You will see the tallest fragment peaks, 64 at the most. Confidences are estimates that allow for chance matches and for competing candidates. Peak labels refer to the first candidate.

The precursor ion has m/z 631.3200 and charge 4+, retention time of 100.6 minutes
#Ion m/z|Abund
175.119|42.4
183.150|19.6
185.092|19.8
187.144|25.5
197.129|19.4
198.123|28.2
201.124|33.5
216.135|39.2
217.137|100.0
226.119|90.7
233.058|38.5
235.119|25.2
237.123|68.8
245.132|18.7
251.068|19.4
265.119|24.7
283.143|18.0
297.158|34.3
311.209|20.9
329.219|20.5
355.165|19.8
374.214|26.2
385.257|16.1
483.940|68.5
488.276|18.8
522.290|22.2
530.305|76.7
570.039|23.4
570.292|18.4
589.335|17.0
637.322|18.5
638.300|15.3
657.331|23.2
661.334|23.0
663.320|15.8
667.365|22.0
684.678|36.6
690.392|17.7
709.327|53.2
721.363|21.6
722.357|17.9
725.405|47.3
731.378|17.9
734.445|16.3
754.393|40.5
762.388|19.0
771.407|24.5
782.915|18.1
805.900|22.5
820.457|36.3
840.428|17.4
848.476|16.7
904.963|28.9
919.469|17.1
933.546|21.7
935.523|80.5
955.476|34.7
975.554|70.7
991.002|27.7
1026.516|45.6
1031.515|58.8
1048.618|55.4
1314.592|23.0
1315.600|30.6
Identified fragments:
* 175.119 = y1
* 374.214 = y3
* 530.305 = y5
* 667.365 = y6
* 754.393 = y7
* 725.405 = y13^2
* 483.940 = y13^3
* 782.915 = y14^2
* 522.290 = y14^3
* 840.428 = y15^2
* 904.963 = y16^2
* 955.476 = y17^2
* 637.322 = y17^3
* 991.002 = y18^2
* 1026.516 = y19^2
* 684.678 = y19^3
* 570.039 = y21^4
* 245.132 = b2
* 217.137 = a2
* 297.158 = internal PQA
* 570.292 = y21^4+i
Likeliest peptide: MLPQAATEDDIRGQLQSHGVQAR at M+1
Match probability: 0.85
Mods: none; Molecular formula: C104H173N35O36S; Calculated monoisotopic mass: 2520.2503 Da; Protein match: RNA-binding protein 10 (RBM10, P98175); Position in protein: 135-157; Protein's organism: Homo sapiens; Residues the ladder does not order: M1-L2, P3-Q4, I11-Q16, G19-V20, Q21-A22

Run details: Origin (species): Homo sapiens. The sample: material: colon mucosa biopsy (sigmoid); clinical group: ulcerative colitis (non-inflamed tissue); method: nanoLC C18, Q Exactive Plus, positive DDA, label-free. The proteins had been digested by trypsin. Fragmentation was carried out by HCD.